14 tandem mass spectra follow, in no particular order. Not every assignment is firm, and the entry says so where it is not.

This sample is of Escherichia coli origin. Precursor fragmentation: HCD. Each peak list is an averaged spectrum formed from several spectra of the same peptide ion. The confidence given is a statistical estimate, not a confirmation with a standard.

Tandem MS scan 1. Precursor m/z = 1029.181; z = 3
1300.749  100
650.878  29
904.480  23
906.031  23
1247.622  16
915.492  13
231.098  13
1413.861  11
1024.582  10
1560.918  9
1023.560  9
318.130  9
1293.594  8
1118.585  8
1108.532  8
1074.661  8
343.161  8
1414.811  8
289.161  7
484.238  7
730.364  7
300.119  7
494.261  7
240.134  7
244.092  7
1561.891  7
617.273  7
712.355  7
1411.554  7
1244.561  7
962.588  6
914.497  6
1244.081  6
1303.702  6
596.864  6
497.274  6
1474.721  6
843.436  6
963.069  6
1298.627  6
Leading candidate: TESYC(+57.02)LEDALN(+0.98)DLFIPETTIETILKR (about even, 60%)
Peak assignments:
| m/z | ion |
|---|---|
| 1074.66 | y(9) |
| 1300.75 | y(11) |
| 650.88 | y(11)(2+) |
| 231.10 | b(2) |
| 318.13 | b(3) |
| 300.12 | b(3)-H2O |

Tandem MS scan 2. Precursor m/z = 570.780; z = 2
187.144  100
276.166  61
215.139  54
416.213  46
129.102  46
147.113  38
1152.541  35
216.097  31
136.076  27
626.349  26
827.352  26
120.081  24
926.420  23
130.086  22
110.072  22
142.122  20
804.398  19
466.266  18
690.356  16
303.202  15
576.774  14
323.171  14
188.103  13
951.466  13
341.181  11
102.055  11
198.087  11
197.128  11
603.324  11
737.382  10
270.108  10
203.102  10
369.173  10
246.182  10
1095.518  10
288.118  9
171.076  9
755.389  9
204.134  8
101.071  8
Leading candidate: TLVGSEYN(+0.98)TR (highly likely, 90%)
Peak assignments:
| m/z | ion |
|---|---|
| 276.17 | y(2) |
| 827.35 | y(7) |
| 926.42 | y(8) |
| 215.14 | b(2) |
| 197.13 | b(2)-H2O |
| 187.14 | a(2) |
| 102.06 | immonium E |
| 136.08 | immonium Y |

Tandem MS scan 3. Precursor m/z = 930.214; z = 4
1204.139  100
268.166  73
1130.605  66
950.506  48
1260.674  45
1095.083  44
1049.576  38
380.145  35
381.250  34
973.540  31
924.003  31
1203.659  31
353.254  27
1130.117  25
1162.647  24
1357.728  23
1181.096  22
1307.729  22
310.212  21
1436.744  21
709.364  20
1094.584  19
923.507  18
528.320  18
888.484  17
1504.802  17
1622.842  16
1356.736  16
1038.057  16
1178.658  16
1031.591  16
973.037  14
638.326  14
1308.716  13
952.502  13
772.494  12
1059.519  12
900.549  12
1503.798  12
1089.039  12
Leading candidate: TDYVDLTLIHWPSPNDEVSVEEFMQALLEAKK (highly likely, 90%)
Peak assignments:
| m/z | ion |
|---|---|
| 772.49 | y(7) |
| 900.55 | y(8) |
| 1031.59 | y(9) |
| 1178.66 | y(10) |
| 1436.74 | y(12) |
| 1622.84 | y(14) |
| 1089.04 | y(19)(2+) |
| 1181.10 | y(21)(2+) |
| 380.15 | b(3) |

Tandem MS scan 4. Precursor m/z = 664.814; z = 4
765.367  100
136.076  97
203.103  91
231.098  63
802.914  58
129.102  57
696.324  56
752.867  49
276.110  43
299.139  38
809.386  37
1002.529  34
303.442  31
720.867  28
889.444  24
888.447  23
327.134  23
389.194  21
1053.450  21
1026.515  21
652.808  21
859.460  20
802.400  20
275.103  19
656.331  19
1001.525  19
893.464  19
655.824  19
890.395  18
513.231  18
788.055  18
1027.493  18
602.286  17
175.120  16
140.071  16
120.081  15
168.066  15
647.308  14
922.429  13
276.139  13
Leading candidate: TESASKDNGYVLSTYM(+15.99)KPGYWSR (highly likely, 90%)
Peak assignments:
| m/z | ion |
|---|---|
| 175.12 | y(1) |
| 765.37 | y(6) |
| 893.46 | y(7) |
| 602.29 | y(9)(2+) |
| 652.81 | y(10)(2+) |
| 696.32 | y(11)(2+) |
| 752.87 | y(12)(2+) |
| 802.40 | y(13)(2+) |
| 809.39 | y(21)(3+) |
| 231.10 | b(2) |
| 890.40 | b(9) |
| 1053.45 | b(10) |
| 720.87 | y(12)-CH4SO(2+) |
| 203.10 | a(2) |
| 276.14 | internal-M(+15.99)K |
| 136.08 | immonium Y |

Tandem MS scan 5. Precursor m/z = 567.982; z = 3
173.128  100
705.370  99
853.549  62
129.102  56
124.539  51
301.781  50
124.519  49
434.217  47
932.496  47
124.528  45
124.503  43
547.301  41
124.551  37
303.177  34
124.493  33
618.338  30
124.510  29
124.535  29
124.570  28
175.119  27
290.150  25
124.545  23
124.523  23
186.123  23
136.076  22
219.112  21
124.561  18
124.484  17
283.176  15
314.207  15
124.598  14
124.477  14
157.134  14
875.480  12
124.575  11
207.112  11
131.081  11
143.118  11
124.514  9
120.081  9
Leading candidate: TVLAGQSLGGISALMGAR (almost certain, 99%)
Peak assignments:
| m/z | ion |
|---|---|
| 175.12 | y(1) |
| 303.18 | y(3) |
| 434.22 | y(4) |
| 547.30 | y(5) |
| 618.34 | y(6) |
| 705.37 | y(7) |
| 875.48 | y(9) |
| 932.50 | y(10) |
| 314.21 | b(3) |
| 173.13 | a(2) |

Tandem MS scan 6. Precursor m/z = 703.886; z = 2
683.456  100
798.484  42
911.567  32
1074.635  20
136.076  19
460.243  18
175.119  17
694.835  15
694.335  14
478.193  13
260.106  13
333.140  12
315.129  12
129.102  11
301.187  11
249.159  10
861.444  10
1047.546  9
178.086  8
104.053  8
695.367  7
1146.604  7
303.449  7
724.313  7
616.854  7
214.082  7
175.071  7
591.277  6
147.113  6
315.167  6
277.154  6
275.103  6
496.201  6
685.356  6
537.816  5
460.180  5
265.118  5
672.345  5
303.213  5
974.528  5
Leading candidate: SSGTYLDPALVKR (almost certain, 99%)
Peak assignments:
| m/z | ion |
|---|---|
| 175.12 | y(1) |
| 303.21 | y(2) |
| 683.46 | y(6) |
| 798.48 | y(7) |
| 911.57 | y(8) |
| 1074.64 | y(9) |
| 537.82 | y(9)(2+) |
| 175.07 | b(2) |
| 333.14 | b(4) |
| 496.20 | b(5) |
| 724.31 | b(7) |
| 214.08 | b(3)-H2O |
| 315.13 | b(4)-H2O |
| 478.19 | b(5)-H2O |
| 591.28 | b(6)-H2O |
| 695.37 | p-NH3(2+) |
| 249.16 | internal-YL-CO |
| 265.12 | internal-TY |
| 277.15 | internal-YL |
| 136.08 | immonium Y |

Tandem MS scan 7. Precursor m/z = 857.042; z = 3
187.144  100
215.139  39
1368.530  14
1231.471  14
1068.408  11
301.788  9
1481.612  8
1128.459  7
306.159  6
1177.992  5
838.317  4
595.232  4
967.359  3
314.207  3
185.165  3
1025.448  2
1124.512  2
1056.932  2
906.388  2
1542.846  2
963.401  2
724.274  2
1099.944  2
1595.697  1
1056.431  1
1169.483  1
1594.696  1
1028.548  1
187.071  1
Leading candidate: TIVGSGENGC(+57.02)ILHYTENEC(+57.02)EMR (almost certain, 99%)
Peak assignments:
| m/z | ion |
|---|---|
| 306.16 | y(2) |
| 595.23 | y(4) |
| 724.27 | y(5) |
| 838.32 | y(6) |
| 967.36 | y(7) |
| 1068.41 | y(8) |
| 1231.47 | y(9) |
| 1368.53 | y(10) |
| 1481.61 | y(11) |
| 1594.70 | y(12) |
| 963.40 | y(15)(2+) |
| 1056.43 | y(17)(2+) |
| 1099.94 | y(18)(2+) |
| 1128.46 | y(19)(2+) |
| 1177.99 | y(20)(2+) |
| 215.14 | b(2) |
| 314.21 | b(3) |
| 1169.48 | y(20)-NH3(2+) |
| 187.14 | a(2) |
| 187.07 | internal-GE |
| 1056.93 | y(17)(2+) M+1 |
| 1595.70 | y(12) M+1 |

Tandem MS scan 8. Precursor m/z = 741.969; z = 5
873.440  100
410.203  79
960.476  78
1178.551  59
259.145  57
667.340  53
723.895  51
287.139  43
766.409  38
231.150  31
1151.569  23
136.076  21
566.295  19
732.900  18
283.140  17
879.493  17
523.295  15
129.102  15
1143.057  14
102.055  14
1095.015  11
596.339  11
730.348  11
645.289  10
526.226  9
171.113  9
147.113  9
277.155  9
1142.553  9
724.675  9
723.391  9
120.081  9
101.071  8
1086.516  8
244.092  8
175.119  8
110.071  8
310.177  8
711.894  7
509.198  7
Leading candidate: TDTHDKQYTQAVTLQSHFSLPANNELVTGAQYK (highly likely, 90%)
Peak assignments:
| m/z | ion |
|---|---|
| 147.11 | y(1) |
| 310.18 | y(2) |
| 566.30 | y(5) |
| 667.34 | y(6) |
| 766.41 | y(7) |
| 879.49 | y(8) |
| 645.29 | b(11)(2+) |
| 1095.02 | b(19)(2+) |
| 730.35 | b(19)(3+) |
| 1151.57 | b(20)(2+) |
| 129.10 | y(1)-H2O |
| 1086.52 | b(19)-NH3(2+) |
| 1142.55 | b(20)-H2O(2+) |
| 1143.06 | b(20)-NH3(2+) |
| 283.14 | internal-PAN |
| 526.23 | internal-PANNE |
| 101.07 | immonium Q |
| 102.06 | immonium E |
| 110.07 | immonium H |
| 120.08 | immonium F |
| 136.08 | immonium Y |

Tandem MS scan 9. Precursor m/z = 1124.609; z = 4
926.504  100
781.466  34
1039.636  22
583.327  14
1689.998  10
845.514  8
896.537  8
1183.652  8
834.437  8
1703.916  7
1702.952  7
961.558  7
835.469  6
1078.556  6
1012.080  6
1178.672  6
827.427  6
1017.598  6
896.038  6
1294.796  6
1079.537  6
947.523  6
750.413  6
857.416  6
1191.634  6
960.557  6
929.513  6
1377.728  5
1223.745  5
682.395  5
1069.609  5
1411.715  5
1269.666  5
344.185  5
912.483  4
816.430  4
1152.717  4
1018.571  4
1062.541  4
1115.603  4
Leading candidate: TAFSTLNVLPPAQLTN(+0.98)LN(+0.98)ELGYLTMTPVQAAALPAILAGKDVR (highly likely, 90%)
Peak assignments:
| m/z | ion |
|---|---|
| 1039.64 | y(10) |
| 1152.72 | y(11) |
| 1223.75 | y(12) |
| 1294.80 | y(13) |
| 1690.00 | y(17) |
| 845.51 | y(17)(2+) |
| 896.04 | y(18)(2+) |
| 961.56 | y(19)(2+) |
| 1012.08 | y(20)(2+) |
| 1178.67 | y(23)(2+) |
| 1183.65 | y(34)(3+) |
| 834.44 | b(8) |
| 947.52 | b(9) |
| 816.43 | b(8)-H2O |
| 929.51 | b(9)-H2O |
| 896.54 | y(18)(2+) M+1 |

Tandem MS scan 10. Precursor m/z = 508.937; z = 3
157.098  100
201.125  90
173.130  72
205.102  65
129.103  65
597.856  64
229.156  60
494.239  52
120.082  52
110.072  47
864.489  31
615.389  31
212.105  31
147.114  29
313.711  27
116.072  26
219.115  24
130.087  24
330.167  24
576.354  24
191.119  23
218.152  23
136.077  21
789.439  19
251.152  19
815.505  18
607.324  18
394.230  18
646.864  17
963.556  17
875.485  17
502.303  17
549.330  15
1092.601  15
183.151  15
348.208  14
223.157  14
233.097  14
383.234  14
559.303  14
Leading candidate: TMSLEVFEKLEAK (almost certain, 99%)
Peak assignments:
| m/z | ion |
|---|---|
| 147.11 | y(1) |
| 218.15 | y(2) |
| 864.49 | y(7) |
| 963.56 | y(8) |
| 1092.60 | y(9) |
| 646.86 | y(11)(2+) |
| 233.10 | b(2) |
| 129.10 | y(1)-H2O |
| 130.09 | y(1)-NH3 |
| 201.13 | y(2)-NH3 |
| 330.17 | y(3)-NH3 |
| 205.10 | a(2) |
| 120.08 | immonium F |

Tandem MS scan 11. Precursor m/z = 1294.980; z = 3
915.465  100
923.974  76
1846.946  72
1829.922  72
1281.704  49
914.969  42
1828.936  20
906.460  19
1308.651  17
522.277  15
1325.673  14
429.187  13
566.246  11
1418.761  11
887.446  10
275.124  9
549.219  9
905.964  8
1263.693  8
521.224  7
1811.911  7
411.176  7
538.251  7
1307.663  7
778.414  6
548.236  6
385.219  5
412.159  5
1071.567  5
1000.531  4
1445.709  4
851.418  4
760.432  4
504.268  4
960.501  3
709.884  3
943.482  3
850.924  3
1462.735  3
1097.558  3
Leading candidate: T(+79.97)FTHAGTENLLALVSAMAKQYHHPLAIHLDHHTK (about even, 40%); alternatively TFT(+79.97)HAGTENLLALVSAMAKQYHHPLAIHLDHHTK (less likely, 20%); alternatively TFTHAGTENLLALVS(+79.97)AMAKQYHHPLAIHLDHHTK (less likely, 15%); alternatively TFTHAGT(+79.97)ENLLALVSAMAKQYHHPLAIHLDHHTK (less likely, 10%)
Peak assignments for the first candidate:
| m/z | ion |
|---|---|
| 385.22 | y(3) |
| 522.28 | y(4) |
| 887.45 | y(7) |
| 1000.53 | y(8) |
| 1071.57 | y(9) |
| 1281.70 | y(11) |
| 1418.76 | y(12) |
| 709.88 | y(12)(2+) |
| 778.41 | y(13)(2+) |
| 1846.95 | y(15) |
| 923.97 | y(15)(2+) |
| 504.27 | y(4)-H2O |
| 1263.69 | y(11)-H2O |
| 1828.94 | y(15)-H2O |
| 1829.92 | y(15)-NH3 |
| 914.97 | y(15)-H2O(2+) |
| 915.47 | y(15)-NH3(2+) |
| 905.96 | b(18)-H3PO4(2+) |
| 275.12 | internal-HH |
| 429.19 | internal-QYH |
| 566.25 | internal-QYHH |

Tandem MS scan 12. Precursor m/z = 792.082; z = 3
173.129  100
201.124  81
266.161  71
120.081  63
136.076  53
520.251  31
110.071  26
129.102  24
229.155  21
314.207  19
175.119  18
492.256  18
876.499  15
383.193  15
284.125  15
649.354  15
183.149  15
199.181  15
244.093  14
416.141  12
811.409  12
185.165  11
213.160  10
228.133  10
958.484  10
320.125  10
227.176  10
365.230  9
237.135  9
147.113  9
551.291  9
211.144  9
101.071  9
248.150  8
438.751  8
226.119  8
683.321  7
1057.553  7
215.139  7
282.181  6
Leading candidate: TVILN(+0.98)EGDFVVFYPGEVHKPL (about even, 60%)
Peak assignments:
| m/z | ion |
|---|---|
| 229.16 | y(2) |
| 876.50 | y(8) |
| 438.75 | y(8)(2+) |
| 201.12 | b(2) |
| 314.21 | b(3) |
| 211.14 | y(2)-H2O |
| 173.13 | a(2) |
| 185.17 | internal-VI-CO |
| 199.18 | internal-IL-CO |
| 213.16 | internal-VI |
| 227.18 | internal-IL |
| 237.14 | internal-VH |
| 266.16 | internal-HK |
| 284.13 | internal-PGE |
| 320.13 | internal-GDF |
| 365.23 | internal-VHK |
| 383.19 | internal-PGEV |
| 520.25 | internal-PGEVH |
| 110.07 | immonium H |
| 120.08 | immonium F |
| 136.08 | immonium Y |

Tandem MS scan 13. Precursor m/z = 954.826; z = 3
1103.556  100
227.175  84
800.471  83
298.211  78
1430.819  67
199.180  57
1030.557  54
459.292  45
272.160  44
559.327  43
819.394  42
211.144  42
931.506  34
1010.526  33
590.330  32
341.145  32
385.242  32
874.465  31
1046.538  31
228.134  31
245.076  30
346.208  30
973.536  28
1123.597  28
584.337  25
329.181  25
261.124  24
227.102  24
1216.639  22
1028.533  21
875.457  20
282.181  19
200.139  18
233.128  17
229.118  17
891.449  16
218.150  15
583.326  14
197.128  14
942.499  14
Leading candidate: TGLIQAAN(+0.98)TGTLFLDEIGDMPLMLQAK (highly likely, 90%)
Peak assignments:
| m/z | ion |
|---|---|
| 218.15 | y(2) |
| 346.21 | y(3) |
| 459.29 | y(4) |
| 590.33 | y(5) |
| 800.47 | y(7) |
| 931.51 | y(8) |
| 1046.54 | y(9) |
| 1103.56 | y(10) |
| 1216.64 | y(11) |
| 272.16 | b(3) |
| 385.24 | b(4) |
| 584.34 | b(6) |
| 200.14 | y(2)-H2O |
| 329.18 | y(3)-NH3 |
| 1028.53 | y(9)-H2O |
| 583.33 | internal-PLMLQ |

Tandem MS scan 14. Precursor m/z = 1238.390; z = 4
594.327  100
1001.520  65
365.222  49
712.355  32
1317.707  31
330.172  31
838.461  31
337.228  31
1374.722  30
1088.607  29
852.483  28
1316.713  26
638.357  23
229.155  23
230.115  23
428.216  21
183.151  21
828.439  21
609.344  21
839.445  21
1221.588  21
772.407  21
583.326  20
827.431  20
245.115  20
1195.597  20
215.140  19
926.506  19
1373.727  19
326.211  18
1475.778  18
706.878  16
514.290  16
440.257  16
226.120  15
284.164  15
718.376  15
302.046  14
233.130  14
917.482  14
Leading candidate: TDILAGFQAGLETILVLSGVSSLDDIDSMPFRPSWIYPSVAEIDVI (about even, 60%)
Peak assignments:
| m/z | ion |
|---|---|
| 330.17 | b(3) |
| 514.29 | b(5) |
| 718.38 | b(7) |
| 917.48 | b(9) |
| 1317.71 | b(13) |
| 827.43 | y(8)-H2O |
| 828.44 | b(8)-H2O |